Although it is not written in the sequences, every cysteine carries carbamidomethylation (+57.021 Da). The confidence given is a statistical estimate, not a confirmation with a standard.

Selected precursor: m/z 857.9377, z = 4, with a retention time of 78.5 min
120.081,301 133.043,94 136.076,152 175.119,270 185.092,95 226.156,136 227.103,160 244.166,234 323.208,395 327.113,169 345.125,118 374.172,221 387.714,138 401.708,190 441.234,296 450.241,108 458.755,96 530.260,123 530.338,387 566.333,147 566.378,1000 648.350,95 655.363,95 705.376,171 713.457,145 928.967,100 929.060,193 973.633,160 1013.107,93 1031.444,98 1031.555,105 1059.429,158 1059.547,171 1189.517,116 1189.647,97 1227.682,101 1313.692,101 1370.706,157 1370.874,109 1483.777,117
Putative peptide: (ac)-VESKYGPPCPSCPAPEFLGGPSVFLFPPKPK (0.45); or MPGAAAAAAAAAAAMLPAQEAAKLYHTNYVRNSR (0.20)
Peak assignments (best match): 244.166 is y2, 226.156 is y2-H2O, 120.081 is imm(F), 133.043 is imm(C(cam)), 136.076 is imm(Y)

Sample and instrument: Taxon: Homo sapiens. Sample details: clinical group: histologically normal; time: adult; material: gallbladder; extract: SDS-PAGE gel protein fractionation; method: gel fractionation, LTQ Orbitrap Elite; fraction: 14. The proteins were cleaved with trypsin. Fragment ions were generated by HCD.